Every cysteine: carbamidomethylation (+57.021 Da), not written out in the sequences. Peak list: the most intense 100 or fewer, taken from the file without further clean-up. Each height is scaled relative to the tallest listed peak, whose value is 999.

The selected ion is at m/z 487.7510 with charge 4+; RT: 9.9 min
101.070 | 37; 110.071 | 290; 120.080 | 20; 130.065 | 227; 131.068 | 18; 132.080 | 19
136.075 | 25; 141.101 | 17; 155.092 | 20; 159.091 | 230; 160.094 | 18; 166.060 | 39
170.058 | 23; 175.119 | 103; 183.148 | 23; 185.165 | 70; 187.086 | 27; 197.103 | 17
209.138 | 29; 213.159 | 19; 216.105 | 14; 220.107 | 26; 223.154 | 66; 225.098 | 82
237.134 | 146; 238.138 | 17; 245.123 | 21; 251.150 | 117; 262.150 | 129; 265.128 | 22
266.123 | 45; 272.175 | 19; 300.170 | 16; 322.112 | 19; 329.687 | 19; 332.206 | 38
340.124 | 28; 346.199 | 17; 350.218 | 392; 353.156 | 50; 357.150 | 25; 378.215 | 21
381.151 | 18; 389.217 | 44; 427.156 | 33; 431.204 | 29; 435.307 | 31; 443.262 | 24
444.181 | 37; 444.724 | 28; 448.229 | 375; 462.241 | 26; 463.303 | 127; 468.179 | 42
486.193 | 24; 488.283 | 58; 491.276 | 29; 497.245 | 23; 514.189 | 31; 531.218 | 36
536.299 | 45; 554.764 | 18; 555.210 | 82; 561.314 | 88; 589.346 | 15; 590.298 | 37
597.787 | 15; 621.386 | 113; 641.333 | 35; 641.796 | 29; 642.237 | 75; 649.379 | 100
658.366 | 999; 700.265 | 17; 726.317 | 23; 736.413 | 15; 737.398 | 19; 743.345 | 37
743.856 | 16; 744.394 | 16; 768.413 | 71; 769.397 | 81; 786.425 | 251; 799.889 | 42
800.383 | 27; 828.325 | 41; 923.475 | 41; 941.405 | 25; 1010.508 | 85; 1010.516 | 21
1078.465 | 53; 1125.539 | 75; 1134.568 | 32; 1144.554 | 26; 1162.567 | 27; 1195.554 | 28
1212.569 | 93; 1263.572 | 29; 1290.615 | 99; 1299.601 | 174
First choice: LVHLWSSDSHQPLWSR [firm, 99%]
Modifications: none | Theoretical neutral mass: 1946.9751 Da | Share of listed intensity explained: 78% | Bonds covered: 14 of 15 | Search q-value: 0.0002 | Observed mass: 1946.975 Da | Order not shown by the fragments: L1-V2
What each peak is:
y5: 658.366
b3: 350.218
y3: 448.229
immonium H: 110.071
y6: 786.425
immonium W: 159.091
y11: 1299.601
VH internal: 237.134
y2: 262.150
b4: 463.303
HL internal: 251.150
a5: 621.386
y1: 175.119
b5: 649.379
b11: 1290.615
y10: 1212.569
y4: 561.314
SH internal: 225.098
y6-NH3: 769.397
y9: 1125.539
y6-H2O: 768.413
a2: 185.165
HL-CO internal: 223.154
SHQ internal: 353.156
VHLW internal: 536.299
HQ internal: 266.123
DSHQ internal: 468.179
y13^2: 799.889
y7: 923.475
b3-H2O: 332.206
y12^2: 743.345
immonium Q: 101.070
y5-NH3: 641.333
SDSH internal: 427.156
a10: 1134.568
a4: 435.307
VH-CO internal: 209.138
y3-NH3: 431.204
y11-NH3^2: 641.796
y10-NH3: 1195.554
DSH internal: 340.124
b10: 1162.567
b10-H2O: 1144.554
y7^2: 462.241
y8-NH3^2: 497.245
y8: 1010.516
y2-NH3: 245.123
y5^2: 329.687
b2: 213.159
DSH-H2O internal: 322.112
LW-CO internal: 272.175
immonium W isotope: 160.094
y9-NH3^2: 554.764
VH internal isotope: 238.138
SH-CO internal: 197.103
LW internal: 300.170
y10-H2O^2: 597.787
b6: 736.413
y3-NH3^2: 216.105

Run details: enzyme=trypsin. Measured on Orbitrap Fusion Lumos.